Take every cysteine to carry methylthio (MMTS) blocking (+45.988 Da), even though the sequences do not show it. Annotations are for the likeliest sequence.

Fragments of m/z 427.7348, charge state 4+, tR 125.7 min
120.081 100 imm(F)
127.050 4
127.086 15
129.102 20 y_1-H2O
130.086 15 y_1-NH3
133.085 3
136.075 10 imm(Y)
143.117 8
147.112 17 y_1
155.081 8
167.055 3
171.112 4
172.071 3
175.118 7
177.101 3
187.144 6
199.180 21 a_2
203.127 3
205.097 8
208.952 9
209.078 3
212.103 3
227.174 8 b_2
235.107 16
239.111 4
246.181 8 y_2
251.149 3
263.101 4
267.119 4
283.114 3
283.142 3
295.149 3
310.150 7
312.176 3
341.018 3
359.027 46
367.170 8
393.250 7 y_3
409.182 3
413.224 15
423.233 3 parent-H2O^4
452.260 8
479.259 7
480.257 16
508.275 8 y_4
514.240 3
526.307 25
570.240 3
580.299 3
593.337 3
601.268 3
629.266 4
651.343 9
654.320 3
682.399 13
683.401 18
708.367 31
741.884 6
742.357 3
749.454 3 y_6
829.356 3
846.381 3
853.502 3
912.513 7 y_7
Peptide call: ILGNFNHYLKDFVK [almost certain, 99%]
PTMs: none
Elemental formula: C82H122N20O20
Precursor mass error: -2.5 ppm
From protein: Glutamate synthase [NADH] (GLT1, Q12680)
Organism: Saccharomyces cerevisiae
Precursor neutral mass: 1706.910 Da

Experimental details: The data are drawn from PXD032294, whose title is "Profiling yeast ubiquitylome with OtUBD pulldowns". Sample species: Saccharomyces cerevisiae. Conditions of this sample: material: whole cell lysate, affinity pulldown eluate; medium: YPD; time: mid-exponential phase. Protease: trypsin. Data acquired on Q Exactive.